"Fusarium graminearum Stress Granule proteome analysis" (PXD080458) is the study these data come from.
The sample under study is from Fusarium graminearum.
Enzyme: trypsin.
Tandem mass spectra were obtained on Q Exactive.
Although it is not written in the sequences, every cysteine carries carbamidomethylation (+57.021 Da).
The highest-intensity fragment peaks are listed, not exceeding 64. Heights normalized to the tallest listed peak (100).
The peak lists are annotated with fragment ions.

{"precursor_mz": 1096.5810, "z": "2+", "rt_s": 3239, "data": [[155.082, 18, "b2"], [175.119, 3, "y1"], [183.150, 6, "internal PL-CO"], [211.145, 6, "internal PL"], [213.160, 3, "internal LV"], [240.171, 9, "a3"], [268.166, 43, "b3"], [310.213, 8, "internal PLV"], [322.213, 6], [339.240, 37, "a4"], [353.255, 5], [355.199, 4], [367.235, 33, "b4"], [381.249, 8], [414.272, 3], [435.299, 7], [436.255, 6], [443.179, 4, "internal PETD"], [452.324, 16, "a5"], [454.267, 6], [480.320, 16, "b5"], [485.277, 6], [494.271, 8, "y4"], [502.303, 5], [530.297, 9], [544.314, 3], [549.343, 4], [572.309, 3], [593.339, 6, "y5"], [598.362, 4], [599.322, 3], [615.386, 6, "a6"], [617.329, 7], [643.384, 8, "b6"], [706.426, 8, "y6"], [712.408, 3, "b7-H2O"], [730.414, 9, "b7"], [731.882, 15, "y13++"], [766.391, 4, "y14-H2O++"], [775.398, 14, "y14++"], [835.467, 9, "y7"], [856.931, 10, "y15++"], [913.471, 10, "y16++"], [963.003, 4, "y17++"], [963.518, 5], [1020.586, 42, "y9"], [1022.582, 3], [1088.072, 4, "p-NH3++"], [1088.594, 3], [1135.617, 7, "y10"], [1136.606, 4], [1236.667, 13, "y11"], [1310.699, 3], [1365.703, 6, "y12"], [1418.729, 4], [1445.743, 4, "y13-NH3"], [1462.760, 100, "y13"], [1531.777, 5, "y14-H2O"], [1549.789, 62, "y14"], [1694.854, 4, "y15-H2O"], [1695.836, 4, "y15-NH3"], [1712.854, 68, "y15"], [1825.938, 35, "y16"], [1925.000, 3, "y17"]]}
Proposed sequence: GPLVIYSPETDGKELVTAFR (very strong)
Modified residues: none
Formula: C100H158N24O31
Share of listed intensity explained: 85%
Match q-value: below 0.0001
Measured neutral mass: 2191.147 Da